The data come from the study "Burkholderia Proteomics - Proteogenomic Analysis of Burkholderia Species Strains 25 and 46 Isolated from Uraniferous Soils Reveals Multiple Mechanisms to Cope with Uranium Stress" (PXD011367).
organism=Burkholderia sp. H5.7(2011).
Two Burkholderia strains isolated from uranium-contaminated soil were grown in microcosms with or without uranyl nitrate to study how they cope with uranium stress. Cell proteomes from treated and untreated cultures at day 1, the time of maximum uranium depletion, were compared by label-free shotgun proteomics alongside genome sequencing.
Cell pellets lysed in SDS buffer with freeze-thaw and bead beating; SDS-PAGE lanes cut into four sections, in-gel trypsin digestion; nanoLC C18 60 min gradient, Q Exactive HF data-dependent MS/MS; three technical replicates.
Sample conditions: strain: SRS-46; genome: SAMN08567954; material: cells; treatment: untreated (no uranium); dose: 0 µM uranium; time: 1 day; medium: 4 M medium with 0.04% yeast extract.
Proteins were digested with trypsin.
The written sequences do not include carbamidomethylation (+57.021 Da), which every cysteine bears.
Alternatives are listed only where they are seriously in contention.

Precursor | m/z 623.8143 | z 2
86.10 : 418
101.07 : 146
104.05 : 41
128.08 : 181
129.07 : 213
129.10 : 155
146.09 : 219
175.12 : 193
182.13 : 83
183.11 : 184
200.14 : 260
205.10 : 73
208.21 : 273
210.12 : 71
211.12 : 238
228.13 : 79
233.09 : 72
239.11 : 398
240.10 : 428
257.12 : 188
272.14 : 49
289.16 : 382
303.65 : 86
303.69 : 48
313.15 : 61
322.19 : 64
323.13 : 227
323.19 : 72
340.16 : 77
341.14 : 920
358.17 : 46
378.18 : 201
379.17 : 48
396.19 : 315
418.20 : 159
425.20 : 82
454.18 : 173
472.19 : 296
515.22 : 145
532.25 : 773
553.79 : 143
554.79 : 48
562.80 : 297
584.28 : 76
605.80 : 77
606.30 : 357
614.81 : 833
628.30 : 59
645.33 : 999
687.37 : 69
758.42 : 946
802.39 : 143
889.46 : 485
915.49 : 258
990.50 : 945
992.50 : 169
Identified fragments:
y5	645.33
y6	758.42
y8	990.50
b3-17	341.14
precursor-18(2+)	614.81
y4	532.25
y7	889.46
b2-17	240.10
immonium L/I	86.10
b2-18	239.11
y2	289.16
b4-17	472.19
internal IN-28	200.14
y1	175.12
b2	257.12
y3	418.20
a1	101.07
y4-17	515.22
internal IN	228.13
b3-18	340.16
b5-18	584.28
internal TM-28	205.10
internal TM	233.09
y5-17	628.30
y2-17	272.14
b3	358.17
immonium M	104.05
Rank 1: QQTMLINENR (99%)
Formula: C50H87N17O18S | Calculated monoisotopic mass: 1245.6136 Da | Precursor error: +0.4 ppm | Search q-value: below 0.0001 | Stretches of unproven order: none